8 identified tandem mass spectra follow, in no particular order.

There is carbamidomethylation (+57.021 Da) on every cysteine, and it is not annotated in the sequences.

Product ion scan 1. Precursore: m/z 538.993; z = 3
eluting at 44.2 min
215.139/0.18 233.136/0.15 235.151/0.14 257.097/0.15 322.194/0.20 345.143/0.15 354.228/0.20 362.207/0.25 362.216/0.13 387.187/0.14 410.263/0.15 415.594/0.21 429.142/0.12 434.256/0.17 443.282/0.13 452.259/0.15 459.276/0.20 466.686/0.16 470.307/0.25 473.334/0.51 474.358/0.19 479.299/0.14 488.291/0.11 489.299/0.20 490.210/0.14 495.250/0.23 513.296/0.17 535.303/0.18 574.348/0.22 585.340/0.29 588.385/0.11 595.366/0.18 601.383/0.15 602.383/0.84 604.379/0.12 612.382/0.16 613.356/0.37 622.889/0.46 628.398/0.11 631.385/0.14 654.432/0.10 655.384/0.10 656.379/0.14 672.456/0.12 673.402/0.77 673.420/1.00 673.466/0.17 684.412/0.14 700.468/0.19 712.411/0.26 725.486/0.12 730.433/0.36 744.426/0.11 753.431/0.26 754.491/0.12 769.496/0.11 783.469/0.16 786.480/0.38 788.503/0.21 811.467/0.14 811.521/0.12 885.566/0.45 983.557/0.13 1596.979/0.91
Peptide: ELKPYVVLAEKLGR
Certainty: fairly confident
Monoisotopic mass: 1613.9505 Da; Bond coverage: 4 of 13; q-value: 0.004; Stretches of unproven order: E1-P4, Y5-V6, A9-R14
Fragment assignments:
215.139,a2
362.207,int. YVV
443.282,y8++
488.291,int. KPYV
574.348,y10++
585.340,y5-NH3
656.379,y6-NH3
673.402,y6
712.411,b6-H2O
786.480,y7
811.467,b7-H2O
885.566,y8

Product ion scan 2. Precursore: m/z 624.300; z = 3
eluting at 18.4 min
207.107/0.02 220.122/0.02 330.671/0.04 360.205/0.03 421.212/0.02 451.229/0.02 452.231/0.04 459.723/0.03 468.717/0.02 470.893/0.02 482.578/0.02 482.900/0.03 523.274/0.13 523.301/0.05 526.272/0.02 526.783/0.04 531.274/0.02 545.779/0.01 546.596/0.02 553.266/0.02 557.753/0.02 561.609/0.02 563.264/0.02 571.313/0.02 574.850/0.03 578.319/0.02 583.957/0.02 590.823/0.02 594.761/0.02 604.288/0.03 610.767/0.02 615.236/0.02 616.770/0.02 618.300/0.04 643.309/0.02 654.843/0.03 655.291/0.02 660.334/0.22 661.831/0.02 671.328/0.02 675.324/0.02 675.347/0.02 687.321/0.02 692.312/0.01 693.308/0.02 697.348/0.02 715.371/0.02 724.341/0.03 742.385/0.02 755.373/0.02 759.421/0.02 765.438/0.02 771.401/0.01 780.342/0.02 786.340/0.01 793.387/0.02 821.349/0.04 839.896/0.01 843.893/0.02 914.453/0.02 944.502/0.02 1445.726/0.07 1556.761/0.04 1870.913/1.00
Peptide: [Gln->pyro-Glu]-QSVQHEEYKVHAYNR
Certainty: fairly confident
Monoisotopic mass: 1869.8758 Da; Bond coverage: 7 of 14; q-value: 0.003; From protein: VAMP-like protein YKT61 (YKT61, Q9ZRD6); Stretches of unproven order: Q1-Q4, Y8-V10, Y13-R15
Fragment assignments:
330.671,y5++
452.231,y3
523.274,y4
563.264,b5
618.300,prec-H2O+++
643.309,y5-NH3
660.334,y5
692.312,b6
742.385,y6-NH3
821.349,b7
839.896,b14-H2O++
1445.726,y11
1556.761,y12-NH3
1870.913,prec

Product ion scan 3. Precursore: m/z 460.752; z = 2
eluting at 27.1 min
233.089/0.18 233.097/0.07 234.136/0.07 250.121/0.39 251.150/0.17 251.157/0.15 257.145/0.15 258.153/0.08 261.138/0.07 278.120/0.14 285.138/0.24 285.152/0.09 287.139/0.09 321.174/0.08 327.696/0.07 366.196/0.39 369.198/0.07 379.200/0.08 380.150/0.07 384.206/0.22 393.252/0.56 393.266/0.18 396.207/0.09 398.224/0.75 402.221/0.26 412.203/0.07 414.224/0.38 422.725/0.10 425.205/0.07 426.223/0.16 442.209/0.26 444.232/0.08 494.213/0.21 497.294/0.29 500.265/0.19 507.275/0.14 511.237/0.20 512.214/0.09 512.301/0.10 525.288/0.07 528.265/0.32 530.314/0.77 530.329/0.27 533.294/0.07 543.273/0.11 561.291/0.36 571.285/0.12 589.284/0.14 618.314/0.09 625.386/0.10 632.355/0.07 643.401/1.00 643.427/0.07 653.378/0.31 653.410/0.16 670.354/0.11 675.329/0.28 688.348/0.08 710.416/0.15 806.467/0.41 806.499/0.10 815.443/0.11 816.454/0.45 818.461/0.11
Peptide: NYLHFVK
Certainty: confident
Monoisotopic mass: 919.4916 Da; Bond coverage: 5 of 6; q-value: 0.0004; Stretches of unproven order: V6-K7
Fragment assignments:
250.121,a2
257.145,y4-NH3++
278.120,b2
384.206,int. HFV
393.252,y3
398.224,int. LHF
497.294,int. LHFV
500.265,a4
511.237,b4-NH3
512.301,y4-H2O
528.265,b4
530.314,y4
561.291,int. YLHF
643.401,y5
675.329,b5
806.467,y6

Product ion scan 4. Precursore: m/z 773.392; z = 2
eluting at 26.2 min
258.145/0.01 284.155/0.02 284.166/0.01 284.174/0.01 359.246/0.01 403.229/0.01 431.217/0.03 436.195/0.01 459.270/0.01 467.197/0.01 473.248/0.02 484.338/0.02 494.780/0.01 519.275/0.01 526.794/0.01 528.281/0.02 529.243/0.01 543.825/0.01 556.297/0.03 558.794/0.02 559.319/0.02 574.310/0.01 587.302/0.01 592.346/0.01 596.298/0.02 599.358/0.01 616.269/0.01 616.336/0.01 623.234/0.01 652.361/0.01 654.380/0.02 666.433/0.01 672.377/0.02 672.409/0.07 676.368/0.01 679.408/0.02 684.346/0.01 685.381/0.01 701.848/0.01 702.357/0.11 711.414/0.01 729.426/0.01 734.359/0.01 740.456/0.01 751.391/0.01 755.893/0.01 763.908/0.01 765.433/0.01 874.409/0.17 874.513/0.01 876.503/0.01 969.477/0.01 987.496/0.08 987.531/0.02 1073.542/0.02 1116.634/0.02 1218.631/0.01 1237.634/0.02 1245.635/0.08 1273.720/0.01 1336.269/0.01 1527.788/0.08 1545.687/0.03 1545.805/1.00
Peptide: TSIEKIGDQTYYK
Certainty: confident
Monoisotopic mass: 1544.7722 Da; Bond coverage: 6 of 12; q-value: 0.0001; From protein: PsbP domain-containing protein 6, chloroplastic (PPD6, Q9LXX5); Stretches of unproven order: T1-E4, Q9-T10, Y11-K13
Fragment assignments:
284.166,b3-H2O
431.217,b4
473.248,y3
528.281,b10-H2O++
559.319,b5
672.409,b6
684.346,y5-H2O
702.357,y5
711.414,b7-H2O
729.426,b7
874.409,y7
969.477,y8-H2O
987.496,y8
1218.631,b11-H2O
1545.805,prec

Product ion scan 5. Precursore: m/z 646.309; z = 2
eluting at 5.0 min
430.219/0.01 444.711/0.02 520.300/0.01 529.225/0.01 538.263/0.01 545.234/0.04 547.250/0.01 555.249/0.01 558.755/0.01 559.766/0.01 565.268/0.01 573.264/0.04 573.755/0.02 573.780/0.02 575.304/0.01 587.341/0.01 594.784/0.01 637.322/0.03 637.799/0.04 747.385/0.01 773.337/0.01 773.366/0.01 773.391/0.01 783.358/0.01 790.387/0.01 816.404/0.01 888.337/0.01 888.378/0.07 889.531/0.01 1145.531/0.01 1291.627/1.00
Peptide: SRADDVEDKEK
Certainty: fairly confident
Monoisotopic mass: 1290.6052 Da; Bond coverage: 4 of 10; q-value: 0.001; Stretches of unproven order: S1-D5, V6-E7, K9-E10
Fragment assignments:
545.234,b5
573.264,b10++
637.799,prec-NH3++
747.385,y6
773.337,b7
888.378,b8
1145.531,b10
1291.627,prec

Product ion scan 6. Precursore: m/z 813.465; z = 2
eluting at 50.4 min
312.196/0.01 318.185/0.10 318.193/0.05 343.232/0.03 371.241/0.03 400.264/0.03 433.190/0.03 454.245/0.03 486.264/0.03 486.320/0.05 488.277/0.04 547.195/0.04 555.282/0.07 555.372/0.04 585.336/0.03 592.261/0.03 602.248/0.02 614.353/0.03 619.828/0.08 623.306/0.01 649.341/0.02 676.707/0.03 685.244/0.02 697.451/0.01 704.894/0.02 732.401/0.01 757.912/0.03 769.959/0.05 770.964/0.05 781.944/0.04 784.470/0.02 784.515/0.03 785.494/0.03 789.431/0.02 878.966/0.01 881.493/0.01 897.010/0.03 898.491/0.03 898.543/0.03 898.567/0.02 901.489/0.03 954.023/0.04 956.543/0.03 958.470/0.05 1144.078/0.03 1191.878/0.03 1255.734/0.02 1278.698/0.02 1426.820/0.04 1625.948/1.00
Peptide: SLGLDKDLSAALLGPR
Certainty: fairly confident
Monoisotopic mass: 1624.9148 Da; Bond coverage: 7 of 15; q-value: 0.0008; Stretches of unproven order: L2-L4, D7-L8, L12-R16
Fragment assignments:
371.241,b4
486.264,b5
555.372,y5
614.353,b6
697.451,y7
704.894,y14-NH3++
769.959,y15++
784.470,y8
1255.734,y12
1625.948,prec

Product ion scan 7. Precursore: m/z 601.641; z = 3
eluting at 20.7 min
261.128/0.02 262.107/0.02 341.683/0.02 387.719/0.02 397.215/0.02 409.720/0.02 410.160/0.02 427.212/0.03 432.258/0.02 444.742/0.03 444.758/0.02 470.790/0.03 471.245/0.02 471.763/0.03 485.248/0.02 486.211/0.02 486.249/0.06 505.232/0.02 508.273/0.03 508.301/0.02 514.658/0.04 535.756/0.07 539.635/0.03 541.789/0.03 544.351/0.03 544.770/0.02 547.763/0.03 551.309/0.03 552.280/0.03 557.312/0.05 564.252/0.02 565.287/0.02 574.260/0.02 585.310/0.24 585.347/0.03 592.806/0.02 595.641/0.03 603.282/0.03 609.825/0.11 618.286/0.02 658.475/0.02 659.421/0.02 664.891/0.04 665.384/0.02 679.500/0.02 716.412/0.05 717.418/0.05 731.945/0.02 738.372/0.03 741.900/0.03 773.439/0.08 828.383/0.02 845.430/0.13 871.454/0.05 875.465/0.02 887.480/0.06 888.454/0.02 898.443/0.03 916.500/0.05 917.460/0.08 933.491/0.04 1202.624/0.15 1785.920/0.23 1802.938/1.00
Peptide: AREEVPYANGNGLKER
Certainty: fairly confident
Monoisotopic mass: 1801.9071 Da; Bond coverage: 7 of 15; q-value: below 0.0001; From protein: Serine/arginine-rich splicing factor RSZ22 (RSZ22, O81126); Stretches of unproven order: A1-V5, N11-L13, K14-R16
Fragment assignments:
341.683,b6++
432.258,y3
471.245,y9-NH3++
535.756,b10-NH3++
552.280,y10-H2O++
557.312,a5
585.310,b5
585.347,y5-NH3
595.641,prec-H2O+++
609.825,y11++
716.412,y6
773.439,y7
828.383,b7-NH3
845.430,b7
887.480,y8
898.443,b8-H2O
1802.938,prec

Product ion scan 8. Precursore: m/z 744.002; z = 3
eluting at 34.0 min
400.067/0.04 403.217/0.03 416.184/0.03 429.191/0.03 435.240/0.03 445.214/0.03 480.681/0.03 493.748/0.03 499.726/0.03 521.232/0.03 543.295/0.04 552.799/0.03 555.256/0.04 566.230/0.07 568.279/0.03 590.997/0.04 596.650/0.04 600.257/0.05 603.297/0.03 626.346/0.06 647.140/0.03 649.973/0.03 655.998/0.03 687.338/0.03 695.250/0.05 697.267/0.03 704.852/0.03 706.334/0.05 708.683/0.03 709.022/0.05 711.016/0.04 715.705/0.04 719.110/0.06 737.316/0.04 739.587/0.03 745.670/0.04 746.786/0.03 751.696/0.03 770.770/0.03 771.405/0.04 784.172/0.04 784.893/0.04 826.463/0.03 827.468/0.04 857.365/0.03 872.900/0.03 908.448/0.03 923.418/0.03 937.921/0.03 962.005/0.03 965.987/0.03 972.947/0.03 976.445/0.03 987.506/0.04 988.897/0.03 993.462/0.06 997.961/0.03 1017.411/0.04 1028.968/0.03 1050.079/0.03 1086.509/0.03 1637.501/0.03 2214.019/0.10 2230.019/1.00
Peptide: DCRNDPVCNICSISGHVAR
Certainty: fairly confident
Monoisotopic mass: 2228.9837 Da; Bond coverage: 6 of 18; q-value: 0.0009; Stretches of unproven order: D1-V7, S12-I13, S14-R19
Fragment assignments:
429.191,b7++
493.748,y9++
566.230,b9++
626.346,y6
687.338,y12++
826.463,y8
857.365,b7
1017.411,b8
2230.019,prec

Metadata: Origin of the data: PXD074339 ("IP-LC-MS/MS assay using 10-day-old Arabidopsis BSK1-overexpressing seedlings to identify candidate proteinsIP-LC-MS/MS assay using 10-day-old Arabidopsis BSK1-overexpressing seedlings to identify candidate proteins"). Biological source: Arabidopsis thaliana. Sample details: material: seedlings; time: 10 days; extract: anti-GFP immunoprecipitation. Digestion was done with trypsin. Instrument: timsTOF Pro (fragmentation by CID).